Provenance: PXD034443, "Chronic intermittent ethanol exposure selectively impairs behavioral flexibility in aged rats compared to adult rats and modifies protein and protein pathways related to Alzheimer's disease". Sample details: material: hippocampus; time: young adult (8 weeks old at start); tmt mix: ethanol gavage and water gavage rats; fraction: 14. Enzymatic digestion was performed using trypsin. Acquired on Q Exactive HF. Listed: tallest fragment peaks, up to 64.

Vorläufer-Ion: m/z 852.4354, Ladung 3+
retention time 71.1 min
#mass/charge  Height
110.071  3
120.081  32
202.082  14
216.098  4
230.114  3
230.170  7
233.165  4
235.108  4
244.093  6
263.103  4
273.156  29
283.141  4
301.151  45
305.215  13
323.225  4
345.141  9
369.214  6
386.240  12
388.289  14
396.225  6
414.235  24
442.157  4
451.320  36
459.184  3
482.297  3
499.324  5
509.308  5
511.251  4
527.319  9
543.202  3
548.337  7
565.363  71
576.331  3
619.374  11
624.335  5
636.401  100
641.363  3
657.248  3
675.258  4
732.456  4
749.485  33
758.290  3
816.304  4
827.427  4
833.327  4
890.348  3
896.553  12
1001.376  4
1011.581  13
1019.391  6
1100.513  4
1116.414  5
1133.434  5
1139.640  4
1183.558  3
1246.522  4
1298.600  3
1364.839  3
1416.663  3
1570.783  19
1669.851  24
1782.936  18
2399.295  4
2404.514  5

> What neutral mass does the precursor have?
The value is 2554.284 Da, the product of (m/z − 1.00728) and 3.

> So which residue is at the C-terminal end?
K, that is, lysine.

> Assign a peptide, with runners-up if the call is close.
SGGVILNGEGTDTNTQDFLANK(+304.21) (99%)

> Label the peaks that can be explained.
mz,ion
451.320,y1+
565.363,y2+
636.401,y3+
749.485,y4+
896.553,y5+
1011.581,y6+
1139.640,y7+
202.082,b3+
301.151,b4+
414.235,b5+
527.319,b6+
641.363,b7+
827.427,b9+
1100.513,b12+
1416.663,b15+
548.337,y2-NH3+
619.374,y3-NH3+
732.456,y4-NH3+
283.141,b4-H2O+
396.225,b5-H2O+
509.308,b6-H2O+
624.335,b7-NH3+
1183.558,b13-H2O+
273.156,a4+
386.240,a5+
499.324,a6+
216.098,int. TN
230.114,int. TQ
235.108,int. DF-CO
244.093,int. QD
263.103,int. DF
345.141,int. TQD
459.184,int. NTQD
120.081,F immonium
305.215,cleaved tag

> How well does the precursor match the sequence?
Compared with the calculated m/z (852.4351), the error amounts to +0.3 ppm.

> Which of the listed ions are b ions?
b3, b4, b5, b6, b7, b9, b12 and b15.

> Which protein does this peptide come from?
Dystonin (Dst, A0A8I5ZQD4), residues 4550 to 4571; it is shared, with other genes numbering 1.

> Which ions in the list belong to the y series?
y1, y2, y3, y4, y5, y6 and y7.